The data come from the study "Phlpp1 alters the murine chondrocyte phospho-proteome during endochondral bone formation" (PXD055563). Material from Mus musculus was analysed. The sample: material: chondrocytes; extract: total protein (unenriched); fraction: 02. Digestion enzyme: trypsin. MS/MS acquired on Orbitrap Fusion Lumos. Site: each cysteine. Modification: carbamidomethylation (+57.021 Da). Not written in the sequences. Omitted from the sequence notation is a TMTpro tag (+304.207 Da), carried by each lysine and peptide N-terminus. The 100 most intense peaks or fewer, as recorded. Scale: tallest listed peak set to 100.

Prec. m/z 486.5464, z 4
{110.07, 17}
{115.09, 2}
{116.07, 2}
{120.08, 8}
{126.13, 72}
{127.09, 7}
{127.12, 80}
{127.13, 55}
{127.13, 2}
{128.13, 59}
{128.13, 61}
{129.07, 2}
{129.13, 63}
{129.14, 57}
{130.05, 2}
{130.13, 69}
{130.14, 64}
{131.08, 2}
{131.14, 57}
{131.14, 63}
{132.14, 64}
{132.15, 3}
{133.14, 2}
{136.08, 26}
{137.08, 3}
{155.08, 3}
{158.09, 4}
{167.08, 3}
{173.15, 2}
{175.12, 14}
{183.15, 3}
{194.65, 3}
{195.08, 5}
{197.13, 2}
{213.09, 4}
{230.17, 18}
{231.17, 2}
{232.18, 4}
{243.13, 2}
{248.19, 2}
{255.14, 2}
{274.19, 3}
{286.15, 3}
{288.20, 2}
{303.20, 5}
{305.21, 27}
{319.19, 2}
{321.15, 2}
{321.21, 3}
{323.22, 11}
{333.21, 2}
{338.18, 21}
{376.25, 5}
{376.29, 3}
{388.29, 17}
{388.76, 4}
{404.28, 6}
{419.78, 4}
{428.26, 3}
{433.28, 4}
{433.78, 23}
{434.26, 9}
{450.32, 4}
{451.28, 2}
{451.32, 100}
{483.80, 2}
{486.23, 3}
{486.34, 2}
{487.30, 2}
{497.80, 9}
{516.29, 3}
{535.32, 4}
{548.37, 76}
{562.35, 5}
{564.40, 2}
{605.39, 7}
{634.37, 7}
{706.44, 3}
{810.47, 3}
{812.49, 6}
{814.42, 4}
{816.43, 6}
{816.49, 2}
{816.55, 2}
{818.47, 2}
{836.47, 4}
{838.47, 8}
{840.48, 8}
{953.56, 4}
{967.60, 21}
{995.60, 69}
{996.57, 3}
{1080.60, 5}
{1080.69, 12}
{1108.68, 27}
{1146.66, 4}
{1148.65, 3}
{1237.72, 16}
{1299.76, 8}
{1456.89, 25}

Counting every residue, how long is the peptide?
A total of 9 residues.

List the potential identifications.
1. EKELETGPK (prob. 99%)

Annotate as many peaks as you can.
451.32 y(1), 548.37 y(2), 605.39 y(3), 303.20 y(3)^2+, 706.44 y(4), 434.26 b(1), 433.78 b(2)^2+, 995.60 b(3), 1108.68 b(4), 1237.72 b(5), 967.60 a(3), 1080.69 a(4), 127.09 internal-GP-CO, 155.08 internal-GP, 243.13 internal-EL, 562.35 internal-KE, 305.21 tag ion, 126.13 reporter, 127.12 reporter, 127.13 reporter, 127.13 reporter, 128.13 reporter, 128.13 reporter, 129.13 reporter, 129.14 reporter, 130.13 reporter, 130.14 reporter, 131.14 reporter, 131.14 reporter, 132.14 reporter, 132.15 reporter, 133.14 reporter

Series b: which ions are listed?
b1, b2, b3, b4 and b5.